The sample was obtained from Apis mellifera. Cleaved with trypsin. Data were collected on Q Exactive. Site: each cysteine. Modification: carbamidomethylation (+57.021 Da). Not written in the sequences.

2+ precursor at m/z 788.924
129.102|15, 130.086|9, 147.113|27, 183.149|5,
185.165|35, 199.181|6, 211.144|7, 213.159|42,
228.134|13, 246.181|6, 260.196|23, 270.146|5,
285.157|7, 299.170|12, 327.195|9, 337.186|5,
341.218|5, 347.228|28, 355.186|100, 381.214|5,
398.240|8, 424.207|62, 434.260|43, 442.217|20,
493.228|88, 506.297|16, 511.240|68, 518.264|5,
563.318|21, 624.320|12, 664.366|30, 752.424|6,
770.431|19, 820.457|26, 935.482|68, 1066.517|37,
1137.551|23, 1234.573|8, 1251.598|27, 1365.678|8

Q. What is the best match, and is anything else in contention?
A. VLINAMN(deam)GVTGPYVK
Confidence: very high, 99%

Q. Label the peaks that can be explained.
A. 129.102 -> y1-18, 130.086 -> y1-17, 147.113 -> y1, 185.165 -> a2, 213.159 -> b2, 246.181 -> y2, 299.170 -> internal INA, 341.218 -> internal LIN, 506.297 -> y4, 563.318 -> y5, 664.366 -> y6, 820.457 -> y8, 935.482 -> y9, 1066.517 -> y10, 1137.551 -> y11, 1234.573 -> y12-17, 1251.598 -> y12

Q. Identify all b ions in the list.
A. b2.

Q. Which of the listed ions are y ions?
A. y1, y2, y4, y5, y6, y8, y9, y10, y11 and y12.